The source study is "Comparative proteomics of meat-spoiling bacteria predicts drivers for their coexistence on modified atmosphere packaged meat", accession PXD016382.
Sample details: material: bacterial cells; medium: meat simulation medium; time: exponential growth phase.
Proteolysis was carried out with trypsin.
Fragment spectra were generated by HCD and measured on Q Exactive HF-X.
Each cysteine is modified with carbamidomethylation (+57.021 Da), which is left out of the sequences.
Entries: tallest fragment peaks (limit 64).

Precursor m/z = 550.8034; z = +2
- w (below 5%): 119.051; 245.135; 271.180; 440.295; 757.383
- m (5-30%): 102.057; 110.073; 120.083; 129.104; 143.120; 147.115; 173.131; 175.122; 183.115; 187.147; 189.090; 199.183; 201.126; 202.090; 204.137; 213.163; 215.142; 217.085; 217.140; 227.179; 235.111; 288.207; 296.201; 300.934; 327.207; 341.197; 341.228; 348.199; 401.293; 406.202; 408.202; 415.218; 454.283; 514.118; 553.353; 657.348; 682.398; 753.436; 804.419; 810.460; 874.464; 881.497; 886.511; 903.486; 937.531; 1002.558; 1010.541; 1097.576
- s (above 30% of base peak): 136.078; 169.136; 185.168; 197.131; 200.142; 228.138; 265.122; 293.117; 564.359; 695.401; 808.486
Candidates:
- YEIMYIIR	0.99
Monoisotopic mass: 1099.5736 Da
Bonds covered: 7 of 7
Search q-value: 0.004
Measured neutral mass: 1099.592 Da
Interpreted peaks:
| m/z | ion |
|---|---|
| 102.057 | Imm-E |
| 136.078 | Imm-Y |
| 175.122 | y1 |
| 199.183 | internal-II-CO |
| 217.140 | internal-IM-CO |
| 227.179 | internal-II |
| 245.135 | internal-IM |
| 265.122 | a2 |
| 271.180 | y2-NH3 |
| 288.207 | y2 |
| 293.117 | b2 |
| 401.293 | y3 |
| 406.202 | b3 |
| 408.202 | internal-IMY |
| 564.359 | y4 |
| 695.401 | y5 |
| 808.486 | y6 |
| 937.531 | y7 |